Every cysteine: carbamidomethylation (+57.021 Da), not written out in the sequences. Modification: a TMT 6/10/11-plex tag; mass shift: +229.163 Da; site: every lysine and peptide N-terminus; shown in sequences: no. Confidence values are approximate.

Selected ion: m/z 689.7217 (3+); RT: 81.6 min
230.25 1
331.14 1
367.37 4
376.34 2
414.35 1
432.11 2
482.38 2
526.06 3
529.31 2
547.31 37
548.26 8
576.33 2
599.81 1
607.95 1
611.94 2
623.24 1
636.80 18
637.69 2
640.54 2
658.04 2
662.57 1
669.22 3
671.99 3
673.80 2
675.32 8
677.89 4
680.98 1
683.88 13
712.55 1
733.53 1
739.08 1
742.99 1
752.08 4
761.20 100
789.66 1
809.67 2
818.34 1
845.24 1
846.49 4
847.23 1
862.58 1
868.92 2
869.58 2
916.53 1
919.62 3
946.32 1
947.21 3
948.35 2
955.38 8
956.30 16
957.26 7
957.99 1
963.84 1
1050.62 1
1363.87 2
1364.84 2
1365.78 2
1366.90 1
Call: TTDPGSGATSTEKK [confident, 99%]
Mods: only the fixed ones
Formula: C79[13C]12H154N19[15N]3O31
Calculated monoisotopic mass: 2066.1464 Da
Explained intensity: 56%
Cleavages seen: 5 of 13
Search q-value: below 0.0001
Source protein: Similar to RIKEN cDNA 2010011I20 (Predicted), isoform CRA_a (Fam210b, F7FD17)
Precursor neutral mass: 2066.143 Da
Peaks accounted for:
230.25 1 unassigned
331.14 1 unassigned
367.37 4 y2^2
376.34 2 y1
414.35 1 unassigned
432.11 2 unassigned
482.38 2 unassigned
526.06 3 y5^2
529.31 2 unassigned
547.31 37 b3
548.26 8 b3 iso1
576.33 2 y6^2
599.81 1 unassigned
607.95 1 unassigned
611.94 2 unassigned
623.24 1 unassigned
636.80 18 unassigned
637.69 2 unassigned
640.54 2 unassigned
658.04 2 unassigned
662.57 1 unassigned
669.22 3 unassigned
671.99 3 unassigned
673.80 2 unassigned
675.32 8 y9-H2O^2 or y9-NH3^2
677.89 4 unassigned
680.98 1 unassigned
683.88 13 unassigned
712.55 1 unassigned
733.53 1 unassigned
739.08 1 unassigned
742.99 1 unassigned
752.08 4 y11-H2O^2
761.20 100 y11^2
789.66 1 unassigned
809.67 2 unassigned
818.34 1 unassigned
845.24 1 unassigned
846.49 4 b13^2
847.23 1 unassigned
862.58 1 unassigned
868.92 2 unassigned
869.58 2 unassigned
916.53 1 unassigned
919.62 3 unassigned
946.32 1 unassigned
947.21 3 unassigned
948.35 2 unassigned
955.38 8 unassigned
956.30 16 unassigned
957.26 7 unassigned
957.99 1 unassigned
963.84 1 unassigned
1050.62 1 unassigned
1363.87 2 unassigned
1364.84 2 unassigned
1365.78 2 unassigned
1366.90 1 unassigned

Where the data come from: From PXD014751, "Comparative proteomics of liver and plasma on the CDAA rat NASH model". The material is from Rattus norvegicus. Experimental condition: strain: Han Wistar (RjHan:WI); time: 12 weeks on diet; diet: CDAA and CSAA animals mixed in one TMT plex. For digestion, trypsin was used. The spectra come from Orbitrap Fusion Lumos, and fragmentation was by CID. MS2 resolution: low (0.5 m/z tolerance).